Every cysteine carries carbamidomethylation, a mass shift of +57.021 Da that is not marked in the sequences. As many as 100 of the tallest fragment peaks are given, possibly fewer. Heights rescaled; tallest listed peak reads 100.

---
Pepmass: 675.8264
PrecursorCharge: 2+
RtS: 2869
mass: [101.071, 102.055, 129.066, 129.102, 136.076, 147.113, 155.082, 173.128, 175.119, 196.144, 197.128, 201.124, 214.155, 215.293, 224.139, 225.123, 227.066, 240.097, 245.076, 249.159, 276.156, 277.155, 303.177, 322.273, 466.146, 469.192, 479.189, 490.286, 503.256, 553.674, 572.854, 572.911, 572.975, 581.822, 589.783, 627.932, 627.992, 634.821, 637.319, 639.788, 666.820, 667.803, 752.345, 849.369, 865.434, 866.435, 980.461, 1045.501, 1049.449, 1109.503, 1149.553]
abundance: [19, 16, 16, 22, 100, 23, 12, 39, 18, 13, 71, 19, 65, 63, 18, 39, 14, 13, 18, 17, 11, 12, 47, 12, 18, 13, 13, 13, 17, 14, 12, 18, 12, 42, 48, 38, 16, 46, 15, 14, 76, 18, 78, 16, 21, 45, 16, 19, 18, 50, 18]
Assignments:
ion	m/z
y1	147.113
y2	276.156
y4	490.286
y5	637.319
y6	752.345
y7	865.434
y8	980.461
y9	1109.503
y1-H2O	129.102
y9-CH4SO	1045.501
b2-H2O	224.139
b2-NH3	225.123
b4-NH3	469.192
a1	101.071
a2	214.155
prec-H2O++	666.820
imm(E)	102.055
Likeliest peptide: QIEDLN[+0.9840]M[+15.9949]TLEK [99%]
Modifications: deamidation on N6 and oxidation on M7
Elemental formula: C56H95N13O23S
Precursor mass error: -0.1 ppm
Intensity explained: 36%
Backbone bonds with an ion: 8 of 10
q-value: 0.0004
Protein match: Cytospin-A (Specc1l, Q2KN98)
Residues: 662-672
Precursor neutral mass: 1349.638 Da
Order not fixed by the main ion series: Q1-I2, T8-L9

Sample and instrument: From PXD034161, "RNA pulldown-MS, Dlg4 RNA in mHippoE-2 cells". Sample species: Mus musculus. Conditions of this sample: strain: mHippoE-2; material: hippocampal cell line lysate; extract: RNA pulldown, streptavidin-agarose, biotin elution. Digestion of the proteins employed trypsin. The experiment used Q Exactive HF as its mass spectrometer.